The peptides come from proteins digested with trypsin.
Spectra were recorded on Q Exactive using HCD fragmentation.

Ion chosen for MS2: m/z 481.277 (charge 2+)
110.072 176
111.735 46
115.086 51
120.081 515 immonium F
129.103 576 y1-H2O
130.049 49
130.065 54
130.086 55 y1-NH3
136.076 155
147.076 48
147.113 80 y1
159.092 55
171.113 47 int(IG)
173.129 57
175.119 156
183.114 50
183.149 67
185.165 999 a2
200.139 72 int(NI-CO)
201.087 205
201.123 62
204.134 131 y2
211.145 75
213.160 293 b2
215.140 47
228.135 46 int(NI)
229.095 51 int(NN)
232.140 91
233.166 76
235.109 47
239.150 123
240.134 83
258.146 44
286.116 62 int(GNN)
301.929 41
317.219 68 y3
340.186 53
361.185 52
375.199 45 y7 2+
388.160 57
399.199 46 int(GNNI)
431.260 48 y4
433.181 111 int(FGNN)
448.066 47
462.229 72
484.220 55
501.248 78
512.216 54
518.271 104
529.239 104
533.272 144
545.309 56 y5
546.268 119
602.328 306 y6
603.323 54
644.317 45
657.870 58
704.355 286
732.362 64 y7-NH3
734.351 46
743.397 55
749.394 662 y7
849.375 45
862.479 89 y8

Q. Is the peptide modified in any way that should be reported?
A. No reportable modification.

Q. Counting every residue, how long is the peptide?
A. It contains 9 residues.

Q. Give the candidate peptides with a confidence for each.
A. VLFGNNIGK, probability 99%

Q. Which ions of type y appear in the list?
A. y1, y2, y3, y4, y5, y6, y7 and y8.